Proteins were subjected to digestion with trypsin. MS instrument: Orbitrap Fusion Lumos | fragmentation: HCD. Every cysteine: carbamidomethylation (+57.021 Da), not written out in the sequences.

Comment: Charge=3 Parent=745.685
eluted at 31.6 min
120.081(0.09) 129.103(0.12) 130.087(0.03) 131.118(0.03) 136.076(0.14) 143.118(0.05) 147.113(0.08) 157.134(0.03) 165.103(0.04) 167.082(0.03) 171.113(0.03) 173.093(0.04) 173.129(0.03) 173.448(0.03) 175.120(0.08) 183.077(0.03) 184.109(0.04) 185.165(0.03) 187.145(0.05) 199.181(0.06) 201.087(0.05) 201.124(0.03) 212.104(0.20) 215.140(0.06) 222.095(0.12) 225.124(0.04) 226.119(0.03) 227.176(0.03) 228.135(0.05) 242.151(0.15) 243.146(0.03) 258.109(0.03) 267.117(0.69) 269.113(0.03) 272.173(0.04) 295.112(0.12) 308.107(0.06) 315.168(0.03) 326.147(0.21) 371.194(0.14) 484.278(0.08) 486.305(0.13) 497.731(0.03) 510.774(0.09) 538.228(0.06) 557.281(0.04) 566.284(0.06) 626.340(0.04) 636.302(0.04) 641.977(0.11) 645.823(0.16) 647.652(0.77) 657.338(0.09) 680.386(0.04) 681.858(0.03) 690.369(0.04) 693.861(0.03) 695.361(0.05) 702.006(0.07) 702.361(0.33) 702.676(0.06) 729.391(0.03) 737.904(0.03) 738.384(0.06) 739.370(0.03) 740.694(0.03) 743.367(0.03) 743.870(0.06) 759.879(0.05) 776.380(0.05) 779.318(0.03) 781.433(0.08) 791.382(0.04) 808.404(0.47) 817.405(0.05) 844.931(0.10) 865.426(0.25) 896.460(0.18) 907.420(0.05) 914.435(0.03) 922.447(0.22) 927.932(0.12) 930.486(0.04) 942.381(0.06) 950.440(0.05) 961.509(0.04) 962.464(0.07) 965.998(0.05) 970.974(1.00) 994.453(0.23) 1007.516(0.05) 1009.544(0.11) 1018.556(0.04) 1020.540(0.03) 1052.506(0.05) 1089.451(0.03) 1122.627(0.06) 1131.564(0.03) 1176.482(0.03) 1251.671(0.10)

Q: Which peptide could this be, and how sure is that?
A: MYPNNPDLPHRQDFAYTR - 0.99

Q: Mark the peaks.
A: 970.974: y16²⁺ | 647.652: y16³⁺ | 267.117: a2 | 808.404: y13²⁺ | 702.361: y11²⁺ | 865.426: y14²⁺ | 922.447: y15²⁺ | 326.147: internal PNN | 212.104: internal PN | 645.823: y10²⁺ | 136.076: Imm-Y | 295.112: b2 | 657.338: y5 | 120.081: Imm-F | 175.120: y1 | 962.464: y16-NH3²⁺ | 702.006: y17³⁺ | 538.228: internal PNNPD | 759.879: y12²⁺ | 1052.506: y17²⁺ | 184.109: internal PN-CO